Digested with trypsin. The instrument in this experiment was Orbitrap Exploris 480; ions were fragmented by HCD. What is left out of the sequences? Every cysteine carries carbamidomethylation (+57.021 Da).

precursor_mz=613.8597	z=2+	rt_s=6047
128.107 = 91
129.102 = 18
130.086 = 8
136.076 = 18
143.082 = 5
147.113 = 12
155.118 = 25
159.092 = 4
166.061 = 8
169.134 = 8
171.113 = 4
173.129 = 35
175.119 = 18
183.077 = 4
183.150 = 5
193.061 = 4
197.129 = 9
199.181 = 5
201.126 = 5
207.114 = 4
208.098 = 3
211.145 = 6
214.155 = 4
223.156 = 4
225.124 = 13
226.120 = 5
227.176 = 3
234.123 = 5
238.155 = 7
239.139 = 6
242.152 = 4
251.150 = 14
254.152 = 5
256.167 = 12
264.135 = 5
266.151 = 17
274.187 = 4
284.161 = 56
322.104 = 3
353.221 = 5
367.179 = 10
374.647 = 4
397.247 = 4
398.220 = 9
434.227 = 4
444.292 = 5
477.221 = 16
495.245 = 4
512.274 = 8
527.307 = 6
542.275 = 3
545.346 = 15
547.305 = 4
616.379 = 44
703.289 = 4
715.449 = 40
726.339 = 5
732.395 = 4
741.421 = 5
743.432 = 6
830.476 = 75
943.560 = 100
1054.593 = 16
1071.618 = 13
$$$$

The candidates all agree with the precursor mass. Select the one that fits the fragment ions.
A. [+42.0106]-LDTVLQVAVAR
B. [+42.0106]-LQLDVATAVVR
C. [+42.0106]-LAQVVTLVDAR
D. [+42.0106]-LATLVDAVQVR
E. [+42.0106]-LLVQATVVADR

Choose B, [+42.0106]-LQLDVATAVVR. Looking at matched b and y ions, we get 2 for A, 12 for B, 2 for C, 3 for D and 2 for E.

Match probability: 0.85
Peak assignments: a1 = 128.107 | internal-VA = 171.113 | y1 = 175.119 | internal-QL-CO = 214.155 | internal-QL = 242.152 | a2 = 256.167 | b2-H2O = 266.151 | y2 = 274.187 | b2 = 284.161 | b3 = 397.247 | y4 = 444.292 | b4-NH3 = 495.245 | b4 = 512.274 | y10-H2O^2 = 527.307 | y5 = 545.346 | y6 = 616.379 | y7 = 715.449 | y8 = 830.476 | y9 = 943.560 | y10-NH3 = 1054.593 | y10 = 1071.618